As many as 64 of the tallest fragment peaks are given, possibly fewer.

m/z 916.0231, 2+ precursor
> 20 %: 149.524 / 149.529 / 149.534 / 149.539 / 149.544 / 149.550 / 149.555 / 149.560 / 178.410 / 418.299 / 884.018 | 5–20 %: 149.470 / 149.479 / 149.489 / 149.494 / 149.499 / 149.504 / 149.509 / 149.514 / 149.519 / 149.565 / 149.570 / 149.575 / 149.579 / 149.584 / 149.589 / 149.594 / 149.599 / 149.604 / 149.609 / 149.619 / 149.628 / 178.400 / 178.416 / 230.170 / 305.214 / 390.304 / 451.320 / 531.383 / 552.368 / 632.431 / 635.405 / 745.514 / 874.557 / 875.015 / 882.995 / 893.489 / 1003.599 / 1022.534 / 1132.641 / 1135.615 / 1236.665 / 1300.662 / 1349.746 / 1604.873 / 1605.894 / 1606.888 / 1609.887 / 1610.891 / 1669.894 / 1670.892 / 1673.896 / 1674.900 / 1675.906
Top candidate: (+304.21)-LITLEEEM(+15.99)TK(+304.21) 90%
Calculated monoisotopic mass: 1830.0305 Da
Precursor mass error: +0.6 ppm
Source protein: Protein disulfide-isomerase (P4HB, P07237)
Position in protein: 317-326
Organism: Homo sapiens
Residues the ladder does not order: none
Marked peaks:
tag ion 305.214
a1 390.304
b1 418.299
y1 451.320
b2 531.383
y2 552.368
b3 632.431
y3-64 635.405
b4 745.514
b5 874.557
prec-64^2+ 884.018
y5-64 893.489
b6 1003.599
y6-64 1022.534
b7 1132.641
y7-64 1135.615
y8-64 1236.665
y8 1300.662
y9-64 1349.746

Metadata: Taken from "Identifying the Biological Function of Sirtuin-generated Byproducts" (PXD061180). In terms of species, the sample is from Homo sapiens. Sample details: strain: HCT116; material: cell lysate; extract: soluble fraction after 48-58 °C heat gradient; multiplexed treatments: water control, O-acetyl-ADP-ribose, ADP-ribose, nicotinamide, NAD, AMP (1 mM each). The proteins underwent trypsin digestion. The instrument was Orbitrap Fusion Lumos, and the fragmentation method was HCD.